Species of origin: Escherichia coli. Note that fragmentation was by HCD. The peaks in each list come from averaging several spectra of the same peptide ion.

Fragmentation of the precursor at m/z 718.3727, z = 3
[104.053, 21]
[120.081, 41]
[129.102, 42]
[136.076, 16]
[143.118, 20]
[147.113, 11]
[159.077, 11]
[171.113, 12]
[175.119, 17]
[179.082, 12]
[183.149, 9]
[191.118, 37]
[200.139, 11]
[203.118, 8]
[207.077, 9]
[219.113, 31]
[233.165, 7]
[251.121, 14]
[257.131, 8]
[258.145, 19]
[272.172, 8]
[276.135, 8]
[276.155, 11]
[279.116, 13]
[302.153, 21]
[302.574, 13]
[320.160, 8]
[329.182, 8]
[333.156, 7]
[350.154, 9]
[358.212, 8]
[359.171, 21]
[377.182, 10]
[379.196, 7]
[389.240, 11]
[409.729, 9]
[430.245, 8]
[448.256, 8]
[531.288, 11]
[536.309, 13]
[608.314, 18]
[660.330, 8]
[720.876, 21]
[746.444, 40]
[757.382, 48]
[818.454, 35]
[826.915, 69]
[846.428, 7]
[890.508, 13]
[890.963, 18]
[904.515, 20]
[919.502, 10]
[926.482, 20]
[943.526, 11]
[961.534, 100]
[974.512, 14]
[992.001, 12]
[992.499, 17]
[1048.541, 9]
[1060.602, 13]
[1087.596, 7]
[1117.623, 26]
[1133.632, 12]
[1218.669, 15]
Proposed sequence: GLMAKPDGSIIETPITANFR plus a sodium ion in place of a proton (+21.982 Da), site not determined, probability 99%
Annotation: 826.915: y15^2 | 120.081: immonium F | 818.454: y7 | 359.171: b7-H2O^2 | 104.053: immonium M | 302.153: b3 | 143.118: a2 | 926.482: y17^2 | 258.145: internal-GSI | 608.314: y5 | 890.963: y16^2 | 992.499: y18^2 iso1 | 175.119: y1 | 992.001: y18^2 | 171.113: b2 | 919.502: y8 | 1048.541: y9 | 409.729: y7^2 | 333.156: internal-ANF